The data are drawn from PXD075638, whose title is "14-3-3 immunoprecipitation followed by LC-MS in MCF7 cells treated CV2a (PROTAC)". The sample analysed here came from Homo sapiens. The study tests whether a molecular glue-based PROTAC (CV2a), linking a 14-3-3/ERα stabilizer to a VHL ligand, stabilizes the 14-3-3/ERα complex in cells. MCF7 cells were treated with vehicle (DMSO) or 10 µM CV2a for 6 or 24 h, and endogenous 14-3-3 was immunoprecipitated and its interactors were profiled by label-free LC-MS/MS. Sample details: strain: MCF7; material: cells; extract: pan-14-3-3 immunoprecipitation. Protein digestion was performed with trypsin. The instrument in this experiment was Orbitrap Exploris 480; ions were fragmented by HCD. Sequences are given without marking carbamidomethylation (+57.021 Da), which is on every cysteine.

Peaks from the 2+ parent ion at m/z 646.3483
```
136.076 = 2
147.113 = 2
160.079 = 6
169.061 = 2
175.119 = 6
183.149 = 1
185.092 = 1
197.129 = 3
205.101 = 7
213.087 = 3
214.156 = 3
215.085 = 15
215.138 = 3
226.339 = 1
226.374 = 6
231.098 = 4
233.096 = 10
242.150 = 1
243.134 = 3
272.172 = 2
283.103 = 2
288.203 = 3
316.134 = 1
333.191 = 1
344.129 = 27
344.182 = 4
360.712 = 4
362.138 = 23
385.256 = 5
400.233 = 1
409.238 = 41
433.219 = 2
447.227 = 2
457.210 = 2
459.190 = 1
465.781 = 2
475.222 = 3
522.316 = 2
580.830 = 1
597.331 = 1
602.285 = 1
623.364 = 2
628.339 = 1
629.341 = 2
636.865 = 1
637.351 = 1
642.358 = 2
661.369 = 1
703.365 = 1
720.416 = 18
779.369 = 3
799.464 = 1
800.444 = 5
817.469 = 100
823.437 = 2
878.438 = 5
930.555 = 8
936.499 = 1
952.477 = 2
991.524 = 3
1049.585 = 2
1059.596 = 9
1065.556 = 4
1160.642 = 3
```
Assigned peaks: 175.119 y1, 288.203 y2, 385.256 y3, 522.316 y4, 623.364 y5, 720.416 y6, 360.712 y6²⁺, 817.469 y7, 409.238 y7²⁺, 930.555 y8, 465.781 y8²⁺, 1059.596 y9, 1160.642 y10, 580.830 y10²⁺, 233.096 b2, 362.138 b3, 475.222 b4, 799.464 y7-H2O, 800.444 y7-NH3, 400.233 y7-H2O²⁺, 215.085 b2-H2O, 344.129 b3-H2O, 457.210 b4-H2O, 205.101 a2, 447.227 a4, 213.087 internal TE-H2O, 215.138 internal EL-CO, 231.098 internal TE, 243.134 internal EL, 344.182 internal TEL, 433.219 internal PPTH
Shortlist:
1. MTELPPTHPIR: 0.99
Molecular formula: C57H94N16O16S | Intensity explained: 81% | Bonds covered: 10 of 10 | Protein match: 14-3-3 protein epsilon (YWHAE, P62258) | Location: 160-170 | Protein's organism: Homo sapiens | Specificity: one end was not made by the enzyme